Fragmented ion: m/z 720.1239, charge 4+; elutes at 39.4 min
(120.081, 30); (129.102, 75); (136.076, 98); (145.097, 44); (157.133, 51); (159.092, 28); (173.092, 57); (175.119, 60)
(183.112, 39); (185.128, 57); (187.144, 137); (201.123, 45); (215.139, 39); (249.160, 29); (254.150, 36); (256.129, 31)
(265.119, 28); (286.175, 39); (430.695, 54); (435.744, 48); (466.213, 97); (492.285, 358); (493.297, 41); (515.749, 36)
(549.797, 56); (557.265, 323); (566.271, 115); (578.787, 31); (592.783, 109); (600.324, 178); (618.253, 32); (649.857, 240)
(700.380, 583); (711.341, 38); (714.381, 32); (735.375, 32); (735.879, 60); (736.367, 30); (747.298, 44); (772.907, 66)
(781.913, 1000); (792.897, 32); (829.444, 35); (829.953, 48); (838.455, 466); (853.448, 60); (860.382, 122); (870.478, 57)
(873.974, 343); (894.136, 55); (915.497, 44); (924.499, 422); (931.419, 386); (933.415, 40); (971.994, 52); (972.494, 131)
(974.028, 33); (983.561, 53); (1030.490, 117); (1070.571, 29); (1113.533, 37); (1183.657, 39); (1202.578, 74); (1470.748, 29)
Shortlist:
1. LAEKGDMDAVTALYTVTDLPEAELRR [near certain]
Modified residues: none
Monoisotopic mass: 2876.4590 Da
Error: +2.6 ppm
Matched intensity: 84%
Cleavages seen: 14 of 25
Source protein: Sel1 domain protein repeat-containing protein (Amuc_2163, B2UPU2)
Organism: Akkermansia muciniphila
Observed mass: 2876.466 Da
Stretches of unproven order: L1-A2, E3-D8, P20-R25
Labelled peaks: 136.08 is imm. Y, 145.10 is int(TA-CO), 157.13 is a2+, 173.09 is int(TA), 175.12 is y1+, 183.11 is int(VT-H2O), 185.13 is b2+, 201.12 is int(VT), 265.12 is int(YT), 286.18 is a3+, 430.70 is b8++, 435.74 is y7++, 466.21 is b9++, 492.29 is y8++, 515.75 is b10++, 549.80 is y9++, 557.27 is b11-H2O++, 566.27 is b11++, 592.78 is b12-H2O++, 600.32 is y10++, 649.86 is y11++, 700.38 is y12++, 772.91 is y13-H2O++, 781.91 is y13++, 829.44 is y14-H2O++, 829.95 is y14-H2O++ isotope, 838.46 is y14++, 853.45 is y7-NH3+, 860.38 is b8+, 870.48 is y7+, 873.97 is y15++, 915.50 is y16-H2O++, 924.50 is y16++, 931.42 is b9+, 974.03 is y17++, 983.56 is y8+, 1030.49 is b10+, 1113.53 is b11-H2O+, 1202.58 is b12+

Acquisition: Sample species: Akkermansia muciniphila ATCC BAA-835. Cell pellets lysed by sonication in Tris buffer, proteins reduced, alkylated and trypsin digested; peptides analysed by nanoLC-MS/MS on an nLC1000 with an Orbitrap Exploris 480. Sample details: strain: MucT (ATCC BAA-835); material: cells; medium: basal medium; treatment: vehicle control; time: 12 h. Cleavage enzyme: trypsin. Fragmentation by HCD; spectra measured on Orbitrap Exploris 480.